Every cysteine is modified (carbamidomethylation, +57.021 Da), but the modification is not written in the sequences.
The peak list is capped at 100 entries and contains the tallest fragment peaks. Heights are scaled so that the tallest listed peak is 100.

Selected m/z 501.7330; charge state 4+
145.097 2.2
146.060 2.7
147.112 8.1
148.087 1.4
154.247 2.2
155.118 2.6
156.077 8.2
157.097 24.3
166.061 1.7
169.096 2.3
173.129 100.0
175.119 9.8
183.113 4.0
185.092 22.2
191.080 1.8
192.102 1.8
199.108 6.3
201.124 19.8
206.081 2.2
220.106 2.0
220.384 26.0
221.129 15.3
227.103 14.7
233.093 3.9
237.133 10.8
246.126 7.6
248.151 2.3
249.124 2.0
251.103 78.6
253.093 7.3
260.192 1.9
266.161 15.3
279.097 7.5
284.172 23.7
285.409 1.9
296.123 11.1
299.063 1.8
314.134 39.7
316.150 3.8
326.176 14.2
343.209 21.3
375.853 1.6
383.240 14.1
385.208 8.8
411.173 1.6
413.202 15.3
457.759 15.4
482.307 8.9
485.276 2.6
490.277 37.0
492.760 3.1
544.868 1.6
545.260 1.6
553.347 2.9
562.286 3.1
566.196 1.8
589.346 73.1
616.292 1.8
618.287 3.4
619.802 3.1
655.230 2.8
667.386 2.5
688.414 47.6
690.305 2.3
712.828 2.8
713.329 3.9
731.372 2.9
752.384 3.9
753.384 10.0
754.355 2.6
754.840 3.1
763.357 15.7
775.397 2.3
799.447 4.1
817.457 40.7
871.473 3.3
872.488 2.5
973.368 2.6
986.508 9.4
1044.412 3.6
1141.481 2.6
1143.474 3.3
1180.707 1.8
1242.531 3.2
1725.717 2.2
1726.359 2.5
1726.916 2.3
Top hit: TVDYTADDHN[Deamidated]GFNAVVHK
Estimated probability: 0.98
Mods: deamidation on N10
Chemical formula: C87H126N24O31
Monoisotopic mass: 2002.9021 Da
Mass error: +0.4 ppm
Matched intensity: 27%
Backbone bonds with an ion: 14 of 17
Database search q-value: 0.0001
Protein match: GEO11286p1 (CG7072, Q5U126)
Position in protein: 93-110
Annotated peaks: 147.112 is y1+; 173.129 is a2+; 183.113 is b2-H2O+; 201.124 is b2+; 266.161 is y2-H2O+; 284.172 is y2+; 316.150 is b3+; 383.240 is y3+; 482.307 is y4+; 553.347 is y5+; 562.286 is y10++; 619.802 is y11++; 667.386 is y6+; 712.828 is y13++; 713.329 is y13++ isotope; 754.355 is y14-H2O++; 754.840 is y14-NH3++; 763.357 is y14++; 871.473 is y8+; 986.508 is y9+

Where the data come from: Species: Drosophila melanogaster. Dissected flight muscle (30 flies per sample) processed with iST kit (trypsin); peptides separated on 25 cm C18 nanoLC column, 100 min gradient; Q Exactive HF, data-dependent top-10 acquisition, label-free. Digestion was done with trypsin. MS instrument: Q Exactive HF | fragmentation: HCD.